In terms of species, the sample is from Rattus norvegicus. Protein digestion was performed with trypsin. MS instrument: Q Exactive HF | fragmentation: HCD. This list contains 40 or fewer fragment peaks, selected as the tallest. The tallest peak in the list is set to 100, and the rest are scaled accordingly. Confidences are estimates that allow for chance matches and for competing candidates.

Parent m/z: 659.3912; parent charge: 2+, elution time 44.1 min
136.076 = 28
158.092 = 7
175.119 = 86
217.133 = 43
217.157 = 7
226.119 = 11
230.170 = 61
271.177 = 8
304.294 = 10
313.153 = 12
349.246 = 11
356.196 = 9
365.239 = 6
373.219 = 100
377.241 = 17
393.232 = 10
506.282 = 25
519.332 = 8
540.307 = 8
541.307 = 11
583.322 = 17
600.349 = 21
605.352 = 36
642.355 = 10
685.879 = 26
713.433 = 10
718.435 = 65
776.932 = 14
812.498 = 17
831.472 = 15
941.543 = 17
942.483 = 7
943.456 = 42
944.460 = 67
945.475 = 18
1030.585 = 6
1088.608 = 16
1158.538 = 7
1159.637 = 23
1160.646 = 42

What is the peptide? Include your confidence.
[+229.1629]-FEVIPQSIR
Conf.: near certain
Alternative assignments: n/a

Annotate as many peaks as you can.
ion	m/z
y1	175.119
b4	718.435
cleaved tag	230.170
b3	605.352
b2	506.282
y5	600.349
y7	812.498
b1	377.241
y5-NH3	583.322
y8	941.543
internal PQS	313.153
a1	349.246
y6	713.433
y2-NH3	271.177
y1-NH3	158.092
b7	1030.585

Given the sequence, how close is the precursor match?
Calculated m/z 659.3900 implies an error of +1.8 ppm.